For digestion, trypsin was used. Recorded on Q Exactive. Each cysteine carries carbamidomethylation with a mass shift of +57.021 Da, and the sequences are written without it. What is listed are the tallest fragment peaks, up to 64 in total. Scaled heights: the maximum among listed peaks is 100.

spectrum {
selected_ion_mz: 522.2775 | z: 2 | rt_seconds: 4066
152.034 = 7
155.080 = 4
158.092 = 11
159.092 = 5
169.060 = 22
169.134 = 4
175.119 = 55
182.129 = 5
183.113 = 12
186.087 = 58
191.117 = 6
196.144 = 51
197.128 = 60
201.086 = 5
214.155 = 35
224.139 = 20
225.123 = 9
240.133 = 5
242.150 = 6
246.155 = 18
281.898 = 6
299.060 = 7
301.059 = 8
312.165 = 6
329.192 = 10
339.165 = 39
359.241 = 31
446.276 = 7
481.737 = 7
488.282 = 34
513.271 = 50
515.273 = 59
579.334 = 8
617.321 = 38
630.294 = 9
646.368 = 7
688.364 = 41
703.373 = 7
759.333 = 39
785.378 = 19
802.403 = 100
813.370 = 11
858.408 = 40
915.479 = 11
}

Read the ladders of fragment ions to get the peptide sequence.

Precursor m/z = 522.2775, charge = 2+, neutral mass = 1042.540 Da.

y ions read from the C-terminal end; the starting point is water plus a proton (19.018):
y1 175.119: +156.101 = R
y2 246.155: +71.036 = A
y3 359.241: +113.086 = L/I
y4 488.282: +129.041 = E
y5 617.321: +129.039 = E
y6 688.364: +71.043 = A
y7 802.403: +114.039 = N
y8 915.479: +113.076 = L/I
Going from the last y ion to the whole peptide (MH+): 128.07 = Q

For the matched peptide, QLNAEELAR, the calculated mass is 1042.541 Da. The mass differences alone cannot distinguish L from I.

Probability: 99%
Labelled peaks: 175.119 y1 | 246.155 y2 | 359.241 y3 | 488.282 y4 | 617.321 y5 | 688.364 y6 | 802.403 y7 | 915.479 y8 | 242.150 b2 | 158.092 y1-NH3 | 785.378 y7-NH3 | 224.139 b2-H2O | 225.123 b2-NH3 | 339.165 b3-NH3 | 214.155 a2 | 513.271 precursor-H2O++ | 186.087 NA internal | 201.086 AE internal